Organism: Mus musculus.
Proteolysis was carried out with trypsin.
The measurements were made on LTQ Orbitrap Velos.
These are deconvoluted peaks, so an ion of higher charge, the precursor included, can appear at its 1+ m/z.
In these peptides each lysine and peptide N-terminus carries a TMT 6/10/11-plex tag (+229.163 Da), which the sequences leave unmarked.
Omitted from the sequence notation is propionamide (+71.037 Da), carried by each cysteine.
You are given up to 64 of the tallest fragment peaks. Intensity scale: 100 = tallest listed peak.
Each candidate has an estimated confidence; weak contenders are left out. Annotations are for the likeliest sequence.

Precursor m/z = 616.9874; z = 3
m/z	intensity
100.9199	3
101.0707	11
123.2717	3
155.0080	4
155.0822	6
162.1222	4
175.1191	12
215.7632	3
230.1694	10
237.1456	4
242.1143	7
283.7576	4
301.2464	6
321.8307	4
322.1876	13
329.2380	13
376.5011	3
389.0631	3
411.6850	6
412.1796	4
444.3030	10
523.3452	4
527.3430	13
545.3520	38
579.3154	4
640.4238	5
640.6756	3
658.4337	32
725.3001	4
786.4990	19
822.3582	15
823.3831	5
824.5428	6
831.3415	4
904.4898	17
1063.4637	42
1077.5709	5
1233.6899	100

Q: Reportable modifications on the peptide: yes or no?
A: No, none to report.

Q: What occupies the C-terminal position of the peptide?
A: R, arginine.

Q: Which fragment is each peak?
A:
m/z 101.07: immonium Q
m/z 155.08: PG internal
m/z 175.12: y1
m/z 230.17: tag ion
m/z 242.11: PGS internal
m/z 322.19: y2
m/z 411.69: y6 2+
m/z 444.30: b2
m/z 527.34: b3-H2O
m/z 545.35: b3
m/z 640.42: b4-H2O
m/z 658.43: b4
m/z 725.30: y5
m/z 786.50: b5
m/z 822.36: y6
m/z 1063.46: y9

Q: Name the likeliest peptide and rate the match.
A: TITLQPGSPCNDFR
Confidence: 0.99

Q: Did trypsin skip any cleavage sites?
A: The peptide contains none.